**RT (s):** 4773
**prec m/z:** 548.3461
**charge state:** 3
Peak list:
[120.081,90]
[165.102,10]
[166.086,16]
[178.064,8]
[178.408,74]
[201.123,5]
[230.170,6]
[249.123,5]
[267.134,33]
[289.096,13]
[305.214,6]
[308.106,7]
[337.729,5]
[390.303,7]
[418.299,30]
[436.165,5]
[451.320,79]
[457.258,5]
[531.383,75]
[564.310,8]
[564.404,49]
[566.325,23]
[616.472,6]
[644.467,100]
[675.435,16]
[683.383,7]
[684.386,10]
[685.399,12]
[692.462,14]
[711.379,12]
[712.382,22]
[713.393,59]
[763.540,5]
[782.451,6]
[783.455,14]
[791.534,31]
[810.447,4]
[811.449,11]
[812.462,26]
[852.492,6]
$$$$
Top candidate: (tmtpro)-ILIFC(cam)QLK(tmtpro)
Estimated confidence: very strong
Formula: C65[13C]14H133N13[15N]4O17S
Calculated mass: 1642.0137 Da
Bond coverage: 7 of 7
Taxon: Homo sapiens
Observed mass: 1642.016 Da
Order taken from the database: none
Fragment ions:
120.081 → Imm-F
289.096 → internal C(cam)Q
305.214 → tag ion
308.106 → internal FC(cam)
390.303 → a1
418.299 → b1
436.165 → internal FC(cam)Q
451.320 → y1
531.383 → b2
564.404 → y2
616.472 → a3
644.467 → b3
675.435 → y3-NH3
692.462 → y3
763.540 → a4
791.534 → b4
852.492 → y4

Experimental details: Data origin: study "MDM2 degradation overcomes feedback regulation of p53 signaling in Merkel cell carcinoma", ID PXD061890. The sample material stems from Homo sapiens. Digestion enzyme: trypsin. Run on Orbitrap Fusion Lumos, fragmented with HCD.